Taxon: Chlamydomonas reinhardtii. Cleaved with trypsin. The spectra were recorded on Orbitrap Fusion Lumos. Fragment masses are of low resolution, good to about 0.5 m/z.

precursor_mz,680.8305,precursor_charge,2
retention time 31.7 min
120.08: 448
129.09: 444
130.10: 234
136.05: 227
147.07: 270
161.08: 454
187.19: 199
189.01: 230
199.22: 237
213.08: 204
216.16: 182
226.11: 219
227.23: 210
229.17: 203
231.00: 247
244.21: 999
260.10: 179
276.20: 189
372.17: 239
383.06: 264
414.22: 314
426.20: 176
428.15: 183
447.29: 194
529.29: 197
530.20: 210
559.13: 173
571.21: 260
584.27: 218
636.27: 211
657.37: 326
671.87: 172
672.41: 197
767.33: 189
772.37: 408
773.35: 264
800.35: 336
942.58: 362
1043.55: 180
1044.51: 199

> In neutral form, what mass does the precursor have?
Take the m/z, subtract 1.00728, multiply what remains by 2, and you get 1359.646 Da.

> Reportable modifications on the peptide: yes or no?
No, nothing to report.

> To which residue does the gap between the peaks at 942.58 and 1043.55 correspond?
The distance between the peaks is 100.97, which fits the residue mass of threonine (T), 101.05.

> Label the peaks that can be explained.
129.09  y1-H2O
147.07  y1
161.08  a2
189.01  b2
226.11  y2-H2O
244.21  y2
414.22  y4
571.21  b6-H2O
657.37  y6
671.87  precursor-H2O++
772.37  y7
773.35  y7 isotope
942.58  y9
1043.55  y10

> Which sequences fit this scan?
GMETGLDGWGLPK, very high

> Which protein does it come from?
Carbamoyl phosphate synthase arginine-specific large chain, chloroplastic (CHLRE_08g358580v5, A0A2K3DGA4), residues 481 to 493.

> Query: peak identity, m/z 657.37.
Peak m/z 657.37 -> y6: the last 6 residues (GWGLPK), charge 1+.